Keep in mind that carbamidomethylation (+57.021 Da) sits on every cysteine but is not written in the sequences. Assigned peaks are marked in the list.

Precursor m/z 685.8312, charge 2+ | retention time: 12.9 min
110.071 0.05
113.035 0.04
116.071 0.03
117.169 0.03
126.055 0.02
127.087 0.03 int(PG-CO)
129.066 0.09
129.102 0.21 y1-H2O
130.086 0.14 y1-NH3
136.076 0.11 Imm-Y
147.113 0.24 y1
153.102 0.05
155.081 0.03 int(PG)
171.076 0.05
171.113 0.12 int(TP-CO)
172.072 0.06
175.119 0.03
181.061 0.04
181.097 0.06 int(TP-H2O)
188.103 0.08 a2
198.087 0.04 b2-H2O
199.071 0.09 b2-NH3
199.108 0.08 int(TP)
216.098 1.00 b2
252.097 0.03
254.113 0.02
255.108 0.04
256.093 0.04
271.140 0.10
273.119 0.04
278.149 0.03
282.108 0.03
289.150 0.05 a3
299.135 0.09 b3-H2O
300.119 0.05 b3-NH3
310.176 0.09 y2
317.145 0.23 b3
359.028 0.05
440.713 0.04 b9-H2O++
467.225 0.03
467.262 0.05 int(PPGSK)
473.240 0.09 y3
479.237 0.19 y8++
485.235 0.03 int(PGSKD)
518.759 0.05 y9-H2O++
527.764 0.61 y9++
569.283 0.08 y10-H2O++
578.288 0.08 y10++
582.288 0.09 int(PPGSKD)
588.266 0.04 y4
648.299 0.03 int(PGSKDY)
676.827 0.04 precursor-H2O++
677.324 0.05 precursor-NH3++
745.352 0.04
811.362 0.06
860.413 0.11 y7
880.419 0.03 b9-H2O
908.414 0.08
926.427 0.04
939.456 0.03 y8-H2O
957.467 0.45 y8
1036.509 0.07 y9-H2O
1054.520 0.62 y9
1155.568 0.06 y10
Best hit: TNTPPGSKDYYK (prob. 0.99)
Molecular formula: C61H91N15O21; Organism: Acetivibrio thermocellus; Order not fixed by the main ion series: T1-N2, G6-K8

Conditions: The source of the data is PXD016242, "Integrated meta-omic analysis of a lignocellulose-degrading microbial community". The sample: organism: SEM1b microbial consortium (Ruminiclostridium thermocellum, Coprothermobacter proteolyticus, Methanothermobacter thermautotrophicus and others); material: cells from culture; medium: spruce cellulose medium; time: 23 h. The digesting enzyme was trypsin. Fragmentation was carried out by HCD, with Q Exactive as the instrument.